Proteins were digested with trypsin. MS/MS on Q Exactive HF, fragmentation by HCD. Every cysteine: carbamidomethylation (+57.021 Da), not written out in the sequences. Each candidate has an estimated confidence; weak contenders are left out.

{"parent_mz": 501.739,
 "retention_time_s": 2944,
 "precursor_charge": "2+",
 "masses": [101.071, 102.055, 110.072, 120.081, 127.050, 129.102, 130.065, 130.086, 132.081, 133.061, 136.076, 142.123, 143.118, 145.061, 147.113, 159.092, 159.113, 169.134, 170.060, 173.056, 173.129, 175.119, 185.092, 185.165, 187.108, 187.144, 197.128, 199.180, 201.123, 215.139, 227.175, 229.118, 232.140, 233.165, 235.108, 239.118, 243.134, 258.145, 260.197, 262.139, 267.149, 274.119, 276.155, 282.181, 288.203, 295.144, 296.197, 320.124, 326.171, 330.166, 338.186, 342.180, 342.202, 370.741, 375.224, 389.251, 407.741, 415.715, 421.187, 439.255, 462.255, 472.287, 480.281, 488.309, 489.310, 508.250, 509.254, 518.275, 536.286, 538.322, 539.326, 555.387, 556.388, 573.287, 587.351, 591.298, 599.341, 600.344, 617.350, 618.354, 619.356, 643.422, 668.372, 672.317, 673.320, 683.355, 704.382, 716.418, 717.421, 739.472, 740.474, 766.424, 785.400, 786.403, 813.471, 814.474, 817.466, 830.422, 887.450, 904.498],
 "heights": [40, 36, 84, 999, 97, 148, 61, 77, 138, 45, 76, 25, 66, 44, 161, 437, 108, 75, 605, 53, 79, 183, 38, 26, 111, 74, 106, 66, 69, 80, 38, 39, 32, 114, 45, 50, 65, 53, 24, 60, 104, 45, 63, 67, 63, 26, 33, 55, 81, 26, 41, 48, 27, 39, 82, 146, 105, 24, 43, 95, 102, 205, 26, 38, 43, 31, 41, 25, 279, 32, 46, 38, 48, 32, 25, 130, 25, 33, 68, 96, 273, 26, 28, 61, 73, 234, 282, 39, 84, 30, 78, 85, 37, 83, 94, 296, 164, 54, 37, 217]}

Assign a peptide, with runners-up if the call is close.
* GDFFM(ox)TLR (secure, 99%)

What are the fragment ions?
  120.081 imm F
  145.061 a2
  173.056 b2
  175.119 y1
  288.203 y2
  320.124 b3
  342.180 y5²⁺
  389.251 y3
  415.715 y6²⁺
  472.287 y4-CH4SO
  518.275 y4-H2O
  536.286 y4
  619.356 y5-CH4SO
  683.355 y5
  766.424 y6-CH4SO
  830.422 y6
Likely co-fragmented peptide: VSILESLDK [z=2] - y1 147.113, b2 187.108, y2 262.139, y3 375.224, y4 462.255, y5 591.298, y6 704.382, y7 817.466, y8 904.498